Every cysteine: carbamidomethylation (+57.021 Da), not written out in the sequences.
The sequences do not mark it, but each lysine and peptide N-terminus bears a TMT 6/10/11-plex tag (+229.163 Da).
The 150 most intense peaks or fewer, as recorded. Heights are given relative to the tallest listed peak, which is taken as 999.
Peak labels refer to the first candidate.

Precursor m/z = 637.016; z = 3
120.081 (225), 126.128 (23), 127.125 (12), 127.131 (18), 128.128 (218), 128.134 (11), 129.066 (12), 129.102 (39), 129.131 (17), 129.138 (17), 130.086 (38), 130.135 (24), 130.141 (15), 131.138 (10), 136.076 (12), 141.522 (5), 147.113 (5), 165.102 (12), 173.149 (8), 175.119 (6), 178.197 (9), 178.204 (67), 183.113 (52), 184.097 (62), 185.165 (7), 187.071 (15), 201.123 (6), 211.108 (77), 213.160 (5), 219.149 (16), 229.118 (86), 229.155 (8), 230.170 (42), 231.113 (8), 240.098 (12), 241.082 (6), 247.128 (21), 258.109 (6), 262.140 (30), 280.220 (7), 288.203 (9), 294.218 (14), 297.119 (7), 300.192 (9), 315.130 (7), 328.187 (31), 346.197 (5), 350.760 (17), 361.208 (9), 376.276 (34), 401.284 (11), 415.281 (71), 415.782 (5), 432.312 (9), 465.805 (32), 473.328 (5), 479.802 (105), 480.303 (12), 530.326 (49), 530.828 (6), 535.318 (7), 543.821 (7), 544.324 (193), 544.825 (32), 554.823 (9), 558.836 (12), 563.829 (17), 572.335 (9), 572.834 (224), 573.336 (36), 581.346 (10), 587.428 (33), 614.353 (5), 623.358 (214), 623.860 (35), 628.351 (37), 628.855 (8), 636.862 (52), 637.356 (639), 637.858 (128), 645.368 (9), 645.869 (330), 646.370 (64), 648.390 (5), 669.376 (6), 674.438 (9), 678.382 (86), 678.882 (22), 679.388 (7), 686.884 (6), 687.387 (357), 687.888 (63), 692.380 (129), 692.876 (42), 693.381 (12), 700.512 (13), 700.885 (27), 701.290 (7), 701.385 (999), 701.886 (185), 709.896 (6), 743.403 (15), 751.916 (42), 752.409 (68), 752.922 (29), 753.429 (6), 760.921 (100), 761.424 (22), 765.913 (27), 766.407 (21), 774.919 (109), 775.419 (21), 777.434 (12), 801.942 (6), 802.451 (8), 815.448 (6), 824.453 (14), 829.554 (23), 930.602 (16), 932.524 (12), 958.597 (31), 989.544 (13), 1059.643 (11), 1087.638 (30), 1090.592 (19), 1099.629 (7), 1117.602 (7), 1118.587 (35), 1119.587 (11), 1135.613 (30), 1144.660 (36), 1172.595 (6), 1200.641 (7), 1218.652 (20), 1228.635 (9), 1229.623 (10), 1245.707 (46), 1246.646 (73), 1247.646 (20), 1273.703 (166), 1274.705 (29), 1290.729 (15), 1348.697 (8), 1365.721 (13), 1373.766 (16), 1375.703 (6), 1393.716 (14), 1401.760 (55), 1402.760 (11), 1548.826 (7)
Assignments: no ion series assigned
Best candidate: not identified
Neutral mass: 1908.026 Da

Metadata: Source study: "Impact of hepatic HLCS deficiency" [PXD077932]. The sample under study is from Mus musculus. Study of how liver-specific loss of the biotin ligase Hlcs, which removes all biotin-dependent carboxylation, changes the liver proteome. Livers of 24 h fasted Hlcs floxed mice injected with eGFP (control) or iCre virus were pooled in one TMT 10-plex set and fractionated into 24 fractions. Recorded for this sample: run type: fraction series; material: liver; genotype: Hlcs floxed; time: 24 h fasted; tmt mix: eGFP-injected control and iCre-injected Hlcs liver knockout; fraction: 17. Proteins were digested with trypsin. Setup: Orbitrap Fusion Lumos, HCD.